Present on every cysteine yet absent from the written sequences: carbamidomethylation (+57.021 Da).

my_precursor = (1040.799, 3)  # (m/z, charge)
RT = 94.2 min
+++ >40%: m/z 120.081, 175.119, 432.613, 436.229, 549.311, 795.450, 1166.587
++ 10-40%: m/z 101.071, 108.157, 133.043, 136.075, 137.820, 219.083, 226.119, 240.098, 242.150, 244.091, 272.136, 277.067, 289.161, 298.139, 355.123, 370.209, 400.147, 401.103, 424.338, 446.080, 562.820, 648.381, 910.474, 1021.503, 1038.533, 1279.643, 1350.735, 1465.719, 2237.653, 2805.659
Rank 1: DSSQSENDYLQDCLDAIQQDFVIFNR
Confidence in the match: 90%
Formula: C132H198N36O50S; Intensity explained: 65%; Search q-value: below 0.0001; Taxon: Mus musculus
Peak annotations: 795.450 y(6); 436.229 y(3); 1166.587 y(9); 549.311 y(4); 175.119 y(1); 120.081 imm F; 910.474 y(7); 244.091 internal-EN; 1038.533 y(8); 272.136 y(2)-17; 101.071 imm Q; 289.161 y(2); 136.075 imm Y; 648.381 y(5); 400.147 b(4)-18; 1021.503 y(8)-17; 242.150 internal-LQ; 133.043 imm C(cam); 370.209 internal-IQQ

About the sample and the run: Material from Mus musculus was analysed. Sample conditions: strain: C57BL/6J; material: hippocampus; time: 7 days after status epilepticus induction. Peptides were generated by digestion with trypsin. Which instrument? Q Exactive.